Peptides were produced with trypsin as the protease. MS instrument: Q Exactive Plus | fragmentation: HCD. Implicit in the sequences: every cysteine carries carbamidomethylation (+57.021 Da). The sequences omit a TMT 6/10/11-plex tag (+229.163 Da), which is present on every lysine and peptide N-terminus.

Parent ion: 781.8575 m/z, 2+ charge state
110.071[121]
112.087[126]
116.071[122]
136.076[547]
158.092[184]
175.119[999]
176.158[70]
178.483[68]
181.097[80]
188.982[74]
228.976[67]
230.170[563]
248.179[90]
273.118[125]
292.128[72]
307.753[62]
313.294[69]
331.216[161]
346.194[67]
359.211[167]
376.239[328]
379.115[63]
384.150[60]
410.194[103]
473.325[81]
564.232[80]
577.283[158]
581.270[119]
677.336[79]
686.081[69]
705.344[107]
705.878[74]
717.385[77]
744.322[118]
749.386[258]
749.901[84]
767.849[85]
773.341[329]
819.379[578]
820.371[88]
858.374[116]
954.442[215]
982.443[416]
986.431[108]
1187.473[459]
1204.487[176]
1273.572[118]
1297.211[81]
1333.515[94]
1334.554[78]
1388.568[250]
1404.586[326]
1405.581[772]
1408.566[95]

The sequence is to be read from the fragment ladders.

Given a precursor m/z of 781.8575 and a charge of 2+, the neutral mass equals 1561.700 Da.

With water plus a proton (19.018) as the starting point, the y ladder from the C-terminus reads:
y1 175.119: +156.101 = R
y 581.270: +406.151 = residues not identified by this step
y 744.322: +163.052 = Y
y 858.374: +114.052 = N
y 986.431: +128.057 = Q
y 1204.487: +218.056 = a gap that fits A + M(+15.99), or M + S (order open)
The whole peptide (MH+) lies 358.22 above the last y ion, matching E with the terminal +229.16

The b series goes from the N-terminus, and its starting value is a proton (1.007):
b1 359.211: +358.204 = E with the terminal +229.16
b 577.283: +218.072 = a gap that fits A + M(+15.99), or M + S (order open)
b 705.344: +128.061 = Q
b 819.379: +114.035 = N
b 982.443: +163.064 = Y
b 1273.572: +291.129 = a gap that fits Q + Y (order open)
Last b ion to whole peptide (MH+, less water): 271.13 = a gap that fits D + R (order open)

From b 1273.572, y 175.119 and the neutral mass: 115.02 = D

From these steps alone: E[218.072]QNY[291.129]DR.

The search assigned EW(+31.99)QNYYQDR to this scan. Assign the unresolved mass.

218.072 = W(+31.99) (calculated 218.069)
291.129 = YQ (calculated 291.122)
Total: 1561.700 Da calculated, 1561.700 Da from the precursor.

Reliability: fairly high, 90%
Ions assigned: y1 = 175.119; b4 = 819.379; cleaved tag = 230.170; immonium Y = 136.076; y8-17 = 1187.473; b5 = 982.443; p-17^2 = 773.341; b8 = 1388.568; y1-17 = 158.092; y8 = 1204.487; b1 = 359.211; a1 = 331.216; b2 = 577.283; immonium R-17 = 112.087; y2-17 = 273.118; y4 = 581.270; y5 = 744.322; b7 = 1273.572; y6 = 858.374; y7 = 986.431; b3 = 705.344; y4-17 = 564.232; a3 = 677.336; int(YQ) = 292.128